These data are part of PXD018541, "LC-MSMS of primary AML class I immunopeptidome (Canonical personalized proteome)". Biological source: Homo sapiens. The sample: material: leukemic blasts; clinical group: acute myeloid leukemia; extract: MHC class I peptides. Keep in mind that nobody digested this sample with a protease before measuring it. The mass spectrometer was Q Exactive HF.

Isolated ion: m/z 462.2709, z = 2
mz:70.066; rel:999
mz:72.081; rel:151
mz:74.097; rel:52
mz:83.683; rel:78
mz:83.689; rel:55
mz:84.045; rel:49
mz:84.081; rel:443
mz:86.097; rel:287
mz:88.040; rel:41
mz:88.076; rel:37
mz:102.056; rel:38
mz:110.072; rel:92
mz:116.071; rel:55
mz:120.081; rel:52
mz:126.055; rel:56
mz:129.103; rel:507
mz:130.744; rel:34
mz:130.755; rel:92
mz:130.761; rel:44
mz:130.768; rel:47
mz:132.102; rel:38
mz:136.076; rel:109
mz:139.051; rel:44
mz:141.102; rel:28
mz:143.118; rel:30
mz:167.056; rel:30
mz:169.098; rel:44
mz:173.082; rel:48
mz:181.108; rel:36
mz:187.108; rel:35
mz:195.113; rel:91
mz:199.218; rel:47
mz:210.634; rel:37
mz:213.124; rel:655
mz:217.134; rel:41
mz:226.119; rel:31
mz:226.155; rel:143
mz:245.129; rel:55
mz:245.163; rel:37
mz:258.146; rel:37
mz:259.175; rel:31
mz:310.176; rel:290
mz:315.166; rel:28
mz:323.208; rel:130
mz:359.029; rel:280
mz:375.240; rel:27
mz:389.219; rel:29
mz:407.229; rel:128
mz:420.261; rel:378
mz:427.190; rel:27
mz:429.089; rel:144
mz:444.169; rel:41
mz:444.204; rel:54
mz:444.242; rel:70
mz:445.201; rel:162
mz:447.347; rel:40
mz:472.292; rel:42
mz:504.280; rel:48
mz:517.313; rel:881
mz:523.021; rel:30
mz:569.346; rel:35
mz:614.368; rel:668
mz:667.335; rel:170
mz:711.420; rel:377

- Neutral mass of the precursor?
  The value is 922.527 Da, the product of (m/z − 1.00728) and 2.

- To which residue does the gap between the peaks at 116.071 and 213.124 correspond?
  The residue matching the gap of 97.053 is proline (P), residue mass 97.053.

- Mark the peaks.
  - y1 +P, 116.071
- y2 +P, 213.124
- y3 +P, 310.176
- y4 +P, 407.229
- y5 +P, 504.280
- b2 +KP, 226.155
- b3 +P, 323.208
- b4 +P, 420.261
- b4²⁺, 210.634
- b5 +P, 517.313
- b6 +P, 614.368
- b7 +P, 711.420
- y2-H2O, 195.113
- y4-H2O, 389.219
- immonium P, 70.066
- immonium K-NH3, 84.081

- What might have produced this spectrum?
  KPPPPPPPP
ID confidence: 99%